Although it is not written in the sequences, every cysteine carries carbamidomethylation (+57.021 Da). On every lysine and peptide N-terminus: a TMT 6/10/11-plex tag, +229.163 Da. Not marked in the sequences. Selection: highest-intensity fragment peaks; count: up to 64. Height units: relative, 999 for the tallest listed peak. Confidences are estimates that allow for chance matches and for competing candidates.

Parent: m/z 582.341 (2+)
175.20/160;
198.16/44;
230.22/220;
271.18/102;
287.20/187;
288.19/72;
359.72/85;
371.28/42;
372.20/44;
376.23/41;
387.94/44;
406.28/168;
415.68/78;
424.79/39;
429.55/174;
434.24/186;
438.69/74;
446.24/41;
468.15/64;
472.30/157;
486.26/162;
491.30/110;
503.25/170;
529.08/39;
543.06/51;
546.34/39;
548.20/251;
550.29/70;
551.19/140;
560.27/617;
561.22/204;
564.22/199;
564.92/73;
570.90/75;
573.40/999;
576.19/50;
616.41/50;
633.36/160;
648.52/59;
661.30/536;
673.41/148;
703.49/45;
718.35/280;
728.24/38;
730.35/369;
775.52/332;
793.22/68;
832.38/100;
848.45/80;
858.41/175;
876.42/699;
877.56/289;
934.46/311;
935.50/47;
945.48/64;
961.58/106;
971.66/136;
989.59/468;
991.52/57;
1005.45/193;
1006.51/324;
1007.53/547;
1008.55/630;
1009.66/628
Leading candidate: GFGGIGGTLR
How sure: 0.99
Modified residues: only the fixed ones
Calculated mass: 1162.6661 Da
Matched intensity: 49%
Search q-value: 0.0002
Protein: Eukaryotic peptide chain release factor subunit 1 (PAPYR_376, A0ABQ8UVJ1)
Protein's organism: Paratrimastix pyriformis
Precursor neutral mass: 1162.667 Da
Annotation:
175.20/160 <y(1)>;
198.16/44 <n/a>;
230.22/220 <n/a>;
271.18/102 <y(2)-NH3>;
287.20/187 <b(1)>;
288.19/72 <y(2)>;
359.72/85 <n/a>;
371.28/42 <y(3)-H2O>;
372.20/44 <y(3)-NH3>;
376.23/41 <n/a>;
387.94/44 <n/a>;
406.28/168 <a(2)>;
415.68/78 <n/a>;
424.79/39 <n/a>;
429.55/174 <n/a>;
434.24/186 <b(2)>;
438.69/74 <n/a>;
446.24/41 <y(4)>;
468.15/64 <n/a>;
472.30/157 <n/a>;
486.26/162 <y(5)-NH3>;
491.30/110 <b(3)>;
503.25/170 <y(5)>;
529.08/39 <n/a>;
543.06/51 <n/a>;
546.34/39 <n/a>;
548.20/251 <b(4)>;
550.29/70 <n/a>;
551.19/140 <n/a>;
560.27/617 <n/a>;
561.22/204 <n/a>;
564.22/199 <n/a>;
564.92/73 <n/a>;
570.90/75 <n/a>;
573.40/999 <precursor-H2O²⁺>;
576.19/50 <n/a>;
616.41/50 <y(6)>;
633.36/160 <a(5)>;
648.52/59 <n/a>;
661.30/536 <b(5)>;
673.41/148 <y(7)>;
703.49/45 <n/a>;
718.35/280 <b(6)>;
728.24/38 <n/a>;
730.35/369 <y(8)>;
775.52/332 <b(7)>;
793.22/68 <n/a>;
832.38/100 <n/a>;
848.45/80 <a(8)>;
858.41/175 <b(8)-H2O>;
876.42/699 <b(8)>;
877.56/289 <n/a>;
934.46/311 <n/a>;
935.50/47 <n/a>;
945.48/64 <n/a>;
961.58/106 <n/a>;
971.66/136 <n/a>;
989.59/468 <b(9)>;
991.52/57 <n/a>;
1005.45/193 <n/a>;
1006.51/324 <n/a>;
1007.53/547 <n/a>;
1008.55/630 <n/a>;
1009.66/628 <n/a>

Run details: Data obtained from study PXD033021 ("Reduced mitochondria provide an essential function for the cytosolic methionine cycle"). The biological source of the sample is Paratrimastix pyriformis. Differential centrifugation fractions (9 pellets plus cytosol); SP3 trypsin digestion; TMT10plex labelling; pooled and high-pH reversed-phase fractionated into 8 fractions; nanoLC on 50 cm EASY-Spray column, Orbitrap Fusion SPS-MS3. The proteins were cleaved with trypsin. Instrument: Orbitrap Fusion; fragmentation: CID. MS2 resolution: low (0.5 m/z tolerance).